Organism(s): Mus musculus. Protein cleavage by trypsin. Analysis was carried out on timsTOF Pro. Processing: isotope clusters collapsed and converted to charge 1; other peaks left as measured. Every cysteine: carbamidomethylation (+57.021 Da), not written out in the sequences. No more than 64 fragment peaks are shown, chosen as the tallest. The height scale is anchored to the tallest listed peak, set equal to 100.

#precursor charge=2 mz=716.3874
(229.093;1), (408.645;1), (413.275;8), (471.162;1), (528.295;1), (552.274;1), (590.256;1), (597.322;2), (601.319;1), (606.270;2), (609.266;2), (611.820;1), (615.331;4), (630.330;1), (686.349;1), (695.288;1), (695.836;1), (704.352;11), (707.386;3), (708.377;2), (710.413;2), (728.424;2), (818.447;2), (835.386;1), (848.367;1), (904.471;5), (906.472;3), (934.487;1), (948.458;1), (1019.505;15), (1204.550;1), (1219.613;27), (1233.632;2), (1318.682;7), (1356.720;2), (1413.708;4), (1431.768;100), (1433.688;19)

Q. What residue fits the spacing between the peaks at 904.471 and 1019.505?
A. That is a gap of 115.034, so it matches aspartate (D) (residue mass 115.027).

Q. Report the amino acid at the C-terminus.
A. Arginine, i.e. R.

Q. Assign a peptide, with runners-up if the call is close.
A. IVK[+72.0211]DSLSDEVVR (confidence 0.90)

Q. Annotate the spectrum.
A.
704.352  y6
904.471  y8
1019.505  y9
1219.613  y10
1318.682  y11
413.275  b3
528.295  b4
615.331  b5
728.424  b6
686.349  y6-H2O
597.322  b5-H2O
710.413  b6-H2O
707.386  parent-H2O²⁺
1431.768  parent

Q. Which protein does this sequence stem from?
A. Hydroxysteroid dehydrogenase-like protein 2 (Hsdl2, Q2TPA8), residues 388 to 399.

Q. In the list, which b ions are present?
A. b3, b4, b5 and b6.

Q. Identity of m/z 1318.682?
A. m/z 1318.682 is y11: the last 11 residues (VKDSLSDEVVR), charge 1+.